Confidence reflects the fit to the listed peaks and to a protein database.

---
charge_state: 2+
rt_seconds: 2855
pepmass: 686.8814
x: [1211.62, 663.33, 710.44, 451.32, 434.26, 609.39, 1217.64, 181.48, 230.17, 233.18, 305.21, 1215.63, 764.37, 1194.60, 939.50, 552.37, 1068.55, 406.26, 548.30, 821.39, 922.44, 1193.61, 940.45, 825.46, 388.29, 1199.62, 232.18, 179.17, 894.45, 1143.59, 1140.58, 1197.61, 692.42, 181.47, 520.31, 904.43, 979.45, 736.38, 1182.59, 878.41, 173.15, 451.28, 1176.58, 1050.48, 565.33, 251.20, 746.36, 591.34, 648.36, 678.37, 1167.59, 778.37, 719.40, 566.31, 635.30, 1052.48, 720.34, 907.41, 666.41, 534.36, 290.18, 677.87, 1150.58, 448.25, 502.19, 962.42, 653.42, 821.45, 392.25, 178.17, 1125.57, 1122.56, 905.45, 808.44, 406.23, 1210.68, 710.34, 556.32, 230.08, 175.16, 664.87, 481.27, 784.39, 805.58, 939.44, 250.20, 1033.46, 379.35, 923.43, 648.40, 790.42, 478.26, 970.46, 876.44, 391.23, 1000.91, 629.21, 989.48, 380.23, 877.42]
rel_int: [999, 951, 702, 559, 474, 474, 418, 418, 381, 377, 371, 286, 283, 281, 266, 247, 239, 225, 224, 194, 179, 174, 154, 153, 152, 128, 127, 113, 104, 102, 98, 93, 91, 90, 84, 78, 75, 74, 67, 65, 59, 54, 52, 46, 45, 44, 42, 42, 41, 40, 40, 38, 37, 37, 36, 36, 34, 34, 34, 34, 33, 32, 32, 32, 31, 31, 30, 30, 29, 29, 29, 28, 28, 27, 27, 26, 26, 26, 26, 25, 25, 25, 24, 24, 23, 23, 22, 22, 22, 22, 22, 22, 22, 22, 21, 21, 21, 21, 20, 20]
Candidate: [TMTpro]-ENDTGTK[TMTpro]
How sure: firm
Close rivals: nothing close
Molecular formula: C45[13C]14H99N11[15N]4O21 | Precursor error: -0.6 ppm | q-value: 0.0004 | Source protein: Rho guanine nucleotide exchange factor 12 (Arhgef12, Q8R4H2) | Location: 682-688 | Species: Mus musculus | Measured neutral mass: 1371.748 Da
Peak identities: 230.08 [internal ND]; 305.21 [whole tag]; 406.26 [a1+]; 434.26 [b1+]; 451.32 [y1+]; 520.31 [a2+]; 534.36 [y2-H2O+]; 548.30 [b2+]; 552.37 [y2+]; 609.39 [y3+]; 663.33 [b3+]; 677.87 [prec-H2O++]; 678.37 [prec-NH3++]; 692.42 [y4-H2O+]; 710.44 [y4+]; 736.38 [a4+]; 746.36 [b4-H2O+]; 764.37 [b4+]; 808.44 [y5-NH3+]; 821.39 [b5+]; 825.46 [y5+]; 894.45 [a6+]; 904.43 [b6-H2O+]; 922.44 [b6+]; 939.50 [y6+]

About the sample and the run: The study's record names Homo sapiens and Mus musculus. Urea lysis, reduction and alkylation, methanol-chloroform precipitation, Lys-C/trypsin digestion, TMTpro 16-plex labelling, high-pH reverse-phase fractionation into 20 pooled fractions, LC-MS/MS on an Orbitrap Eclipse. Conditions of this sample: run type: fraction series; material: hippocampus; tmt channels: wild type and Crbn knockout mice (4 each); fraction: 7. Digestion protease: trypsin. Precursors were fragmented using HCD; instrument: Orbitrap Eclipse.